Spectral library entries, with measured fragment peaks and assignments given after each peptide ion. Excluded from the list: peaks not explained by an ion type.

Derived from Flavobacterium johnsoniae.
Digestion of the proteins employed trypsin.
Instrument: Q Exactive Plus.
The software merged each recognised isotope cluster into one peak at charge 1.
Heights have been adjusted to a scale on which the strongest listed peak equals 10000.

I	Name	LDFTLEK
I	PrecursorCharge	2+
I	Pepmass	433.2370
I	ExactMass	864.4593
mass/charge,height,label
84.045,292,imm(E-H2O)
84.081,418,imm(K-NH3)
86.097,10000,imm(L/I)
120.081,1592,imm(F)
129.102,732,y1-H2O
130.086,439,y1-NH3
147.113,842,y1
201.123,1405,a2
229.119,819,b2
258.145,542,y2-H2O
276.155,706,y2
346.139,511,internal-DFT-H2O
364.151,412,internal-DFT
389.240,1403,y3
459.219,262,b4-H2O
490.287,674,y4
637.354,2094,y5
752.380,2559,y6
Conf.: 0.99

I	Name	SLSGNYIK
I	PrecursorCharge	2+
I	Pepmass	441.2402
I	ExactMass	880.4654
mass/charge,height,label
84.082,849,imm(K-NH3)
86.097,3835,imm(L/I)
87.056,864,imm(N)
129.102,714,y1-H2O
130.087,389,y1-NH3
136.076,944,imm(Y)
147.113,1006,y1
173.129,10000,a2
201.124,1381,b2
259.103,999,internal-SGN
260.197,462,y2
422.167,1354,internal-SGNY
423.262,393,y3
594.323,519,y5
681.356,4358,y6
Conf.: 0.95

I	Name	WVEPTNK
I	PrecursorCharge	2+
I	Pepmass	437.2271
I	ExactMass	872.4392
mass/charge,height,label
70.066,2148,imm(P)
72.081,1803,imm(V)
74.061,809,imm(T)
84.045,1104,imm(E-H2O)
84.081,2411,imm(K-NH3)
102.055,786,imm(E)
129.102,7503,y1-H2O
130.086,1299,y1-NH3
147.113,3473,y1
159.091,8891,imm(W)
244.129,474,y2-NH3
258.160,10000,a2
261.155,3375,y2
286.154,1474,b2
295.140,511,internal-PTN-H2O
313.150,778,internal-PTN
362.202,1417,y3
428.714,1625,p-NH3++
441.241,1937,y4-H2O
459.255,9643,y4
570.285,7717,y5-H2O
588.299,4724,y5
687.368,4549,y6
Conf.: 0.99

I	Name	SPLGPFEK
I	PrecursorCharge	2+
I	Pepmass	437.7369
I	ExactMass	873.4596
mass/charge,height,label
70.066,4387,imm(P)
84.045,757,imm(E-H2O)
84.081,1802,imm(K-NH3)
86.097,10000,imm(L/I)
102.055,1216,imm(E)
120.081,2489,imm(F)
129.102,1549,y1-H2O
130.086,773,y1-NH3
143.117,1191,internal-LG-CO
147.112,1959,y1
157.097,3638,a2
171.112,292,internal-LG
185.091,3333,b2
258.146,478,y2-H2O
276.155,443,y2
302.148,435,internal-GPF
374.171,261,internal-PFE
431.192,462,internal-GPFE
520.278,1035,y4
577.298,4929,y5
690.384,2537,y6
787.434,3452,y7
Conf.: 0.99